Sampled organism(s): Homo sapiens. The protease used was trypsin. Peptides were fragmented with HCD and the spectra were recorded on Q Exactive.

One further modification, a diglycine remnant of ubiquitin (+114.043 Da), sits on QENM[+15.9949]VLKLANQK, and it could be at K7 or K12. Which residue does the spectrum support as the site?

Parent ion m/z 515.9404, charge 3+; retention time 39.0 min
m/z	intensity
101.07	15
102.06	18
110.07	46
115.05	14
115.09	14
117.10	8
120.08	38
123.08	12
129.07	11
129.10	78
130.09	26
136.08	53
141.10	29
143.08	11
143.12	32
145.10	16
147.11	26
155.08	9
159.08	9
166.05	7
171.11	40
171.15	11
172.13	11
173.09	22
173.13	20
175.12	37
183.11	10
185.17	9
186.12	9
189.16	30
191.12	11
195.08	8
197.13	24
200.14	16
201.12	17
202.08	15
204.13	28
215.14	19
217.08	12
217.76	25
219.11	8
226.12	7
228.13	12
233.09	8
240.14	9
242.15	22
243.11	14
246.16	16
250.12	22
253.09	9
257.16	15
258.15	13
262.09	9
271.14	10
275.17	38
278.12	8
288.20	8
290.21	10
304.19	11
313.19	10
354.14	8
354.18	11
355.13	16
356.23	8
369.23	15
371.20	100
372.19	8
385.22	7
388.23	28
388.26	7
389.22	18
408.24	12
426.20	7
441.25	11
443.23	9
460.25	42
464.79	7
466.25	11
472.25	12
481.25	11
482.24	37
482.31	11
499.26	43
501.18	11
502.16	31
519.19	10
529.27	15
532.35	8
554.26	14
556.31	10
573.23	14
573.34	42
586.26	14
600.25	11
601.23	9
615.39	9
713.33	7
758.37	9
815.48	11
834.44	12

So it is K7: QENM[+15.9949]VLK[+114.0429]LANQK. K7 fits y2 at 275.17, y4 at 460.25 and y5 at 573.34; the alternative, K12, fails to.

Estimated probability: 99%
Matched peaks:
- y3-18, 371.20
- y1-18, 129.10
- y5, 573.34
- y4, 460.25
- y2, 275.17
- b4-17, 502.16
- y1, 147.11
- y1-17, 130.09
- immonium E, 102.06
- y3, 389.22
- b3-17, 355.13
- y2-18, 257.16
- a1, 101.07
- b5-64, 554.26
- y2-17, 258.15
- y6(2+), 408.24
- b5-18, 600.25
- b4-18, 501.18
- y6, 815.48
- y5-17, 556.31
- b4, 519.19
- y4-17, 443.23
- b5-17, 601.23
- b3-18, 354.14
- y3-17, 372.19
- b6-18, 713.33
- y7(2+), 464.79